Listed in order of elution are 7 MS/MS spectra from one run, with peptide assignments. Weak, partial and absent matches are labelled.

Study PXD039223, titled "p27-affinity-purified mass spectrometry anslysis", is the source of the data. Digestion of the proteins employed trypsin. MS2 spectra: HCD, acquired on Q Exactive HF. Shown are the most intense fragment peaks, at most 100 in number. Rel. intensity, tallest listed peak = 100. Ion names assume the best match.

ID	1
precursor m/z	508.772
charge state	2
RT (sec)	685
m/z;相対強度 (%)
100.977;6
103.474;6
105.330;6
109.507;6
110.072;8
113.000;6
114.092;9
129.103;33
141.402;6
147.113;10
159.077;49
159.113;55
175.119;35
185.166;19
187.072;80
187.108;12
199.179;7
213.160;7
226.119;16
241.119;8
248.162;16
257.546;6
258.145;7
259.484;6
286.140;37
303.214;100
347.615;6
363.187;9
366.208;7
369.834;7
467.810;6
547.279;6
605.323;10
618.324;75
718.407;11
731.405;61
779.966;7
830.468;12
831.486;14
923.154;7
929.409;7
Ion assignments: 159.077 is a2, 175.119 is y1, 185.166 is internal-VI-CO, 187.072 is b2, 213.160 is internal-VI, 258.145 is a3, 286.140 is b3, 303.214 is y2, 366.208 is y6^2+, 547.279 is y4, 618.324 is y5, 731.405 is y6, 830.468 is y7
Potential peptides:
#1 DAVIAEDKR, 0.99

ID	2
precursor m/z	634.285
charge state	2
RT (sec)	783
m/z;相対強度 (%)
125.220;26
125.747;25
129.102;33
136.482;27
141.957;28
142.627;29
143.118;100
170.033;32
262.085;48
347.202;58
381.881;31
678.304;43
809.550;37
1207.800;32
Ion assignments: 262.085 is b2, 347.202 is y3, 678.304 is y6
Potential peptides:
#1 M[+15.9949]NSLQTDDTAR, 0.50
#2 anything else, 0.50

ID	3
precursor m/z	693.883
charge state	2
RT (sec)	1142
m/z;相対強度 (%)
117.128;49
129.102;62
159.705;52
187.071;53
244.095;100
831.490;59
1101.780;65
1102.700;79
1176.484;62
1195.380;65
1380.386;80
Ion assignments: 129.102 is y1-H2O, 187.071 is b2, 244.095 is b3, 831.490 is y8
Potential peptides:
#1 GEGAQLLTGGKVEK, 0.60
#2 anything else, 0.40

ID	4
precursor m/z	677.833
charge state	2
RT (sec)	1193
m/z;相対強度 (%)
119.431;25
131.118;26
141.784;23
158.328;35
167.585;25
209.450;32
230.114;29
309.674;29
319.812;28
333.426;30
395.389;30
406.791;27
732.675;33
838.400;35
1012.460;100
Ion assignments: 230.114 is b3, 838.400 is y7, 1012.460 is y9
Potential peptides:
#1 AGTLSSSQEVYGR, 0.90

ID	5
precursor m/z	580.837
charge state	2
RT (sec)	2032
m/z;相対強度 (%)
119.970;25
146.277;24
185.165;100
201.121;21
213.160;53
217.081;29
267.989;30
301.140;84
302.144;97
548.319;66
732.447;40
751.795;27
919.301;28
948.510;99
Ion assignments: 185.165 is a2, 201.121 is internal-LS, 213.160 is b2, 217.081 is internal-SE, 548.319 is y4, 732.447 is y6, 948.510 is y8
Potential peptides:
#1 VLSEALPYIR, 0.80
#2 anything else, 0.20

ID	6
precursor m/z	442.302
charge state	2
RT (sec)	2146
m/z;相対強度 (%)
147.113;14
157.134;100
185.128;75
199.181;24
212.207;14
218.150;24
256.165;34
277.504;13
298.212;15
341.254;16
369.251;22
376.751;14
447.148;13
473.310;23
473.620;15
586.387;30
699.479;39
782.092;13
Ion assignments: 147.113 is y1, 157.134 is a2, 185.128 is b2, 218.150 is y2, 256.165 is internal-LAA, 298.212 is b3, 369.251 is internal-LLAA, 473.310 is y5, 586.387 is y6, 699.479 is y7
Potential peptides:
#1 ALLLAALAK, 0.85
#2 anything else, 0.15

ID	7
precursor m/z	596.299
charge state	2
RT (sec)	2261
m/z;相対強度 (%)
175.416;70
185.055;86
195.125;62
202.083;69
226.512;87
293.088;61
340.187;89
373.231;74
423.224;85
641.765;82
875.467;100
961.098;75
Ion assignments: nothing assigned
Potential peptides: not identified